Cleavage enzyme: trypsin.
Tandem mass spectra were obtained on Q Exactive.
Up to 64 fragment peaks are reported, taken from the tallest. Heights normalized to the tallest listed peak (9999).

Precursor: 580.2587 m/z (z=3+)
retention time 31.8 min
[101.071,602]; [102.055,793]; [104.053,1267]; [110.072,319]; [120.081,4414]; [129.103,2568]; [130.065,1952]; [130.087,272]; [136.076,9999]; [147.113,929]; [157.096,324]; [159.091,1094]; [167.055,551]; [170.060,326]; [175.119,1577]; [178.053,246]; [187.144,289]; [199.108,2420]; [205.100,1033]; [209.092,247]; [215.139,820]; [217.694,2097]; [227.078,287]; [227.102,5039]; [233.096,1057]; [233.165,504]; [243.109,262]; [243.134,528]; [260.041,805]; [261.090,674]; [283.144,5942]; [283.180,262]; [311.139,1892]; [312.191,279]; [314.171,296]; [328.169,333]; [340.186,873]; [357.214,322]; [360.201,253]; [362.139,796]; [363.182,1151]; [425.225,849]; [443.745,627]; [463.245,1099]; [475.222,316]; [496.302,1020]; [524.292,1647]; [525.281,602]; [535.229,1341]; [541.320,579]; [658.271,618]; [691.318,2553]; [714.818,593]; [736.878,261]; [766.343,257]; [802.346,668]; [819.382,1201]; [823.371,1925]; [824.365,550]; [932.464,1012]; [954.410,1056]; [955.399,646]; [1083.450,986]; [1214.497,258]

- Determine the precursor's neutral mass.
  Taking the proton mass 1.00728 off the m/z and then multiplying by 3 gives 1737.754 Da.

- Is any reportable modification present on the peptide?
  Yes, specifically carbamidomethylation on C12.

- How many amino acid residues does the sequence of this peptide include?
  Residue count: 14.

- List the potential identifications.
  YFLTMEMGSTDC(+57.02)RK
Confidence: secure, 99%

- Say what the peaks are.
  147.113 y1, 463.245 y3, 766.343 y6, 823.371 y7, 954.410 y8, 1083.450 y9, 1214.497 y10, 658.271 y11^2, 714.818 y12^2, 311.139 b2, 525.281 b4, 129.103 y1-H2O, 130.087 y1-NH3, 955.399 b8-H2O, 283.144 a2, 187.144 int. LT-CO, 205.100 int. TM-CO, 215.139 int. LT, 233.096 int. TM, 261.090 int. ME, 362.139 int. TME, 475.222 int. LTME, 102.055 imm(E), 104.053 imm(M), 120.081 imm(F), 136.076 imm(Y)

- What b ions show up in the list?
  b2 and b4.

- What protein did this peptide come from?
  Cystatin-M (CST6, Q15828), residues 87 to 100.

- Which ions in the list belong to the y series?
  y1, y3, y6, y7, y8, y9, y10, y11 and y12.

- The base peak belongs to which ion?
  The peak at m/z 136.076 comes from imm(Y), that is, the immonium ion of tyrosine.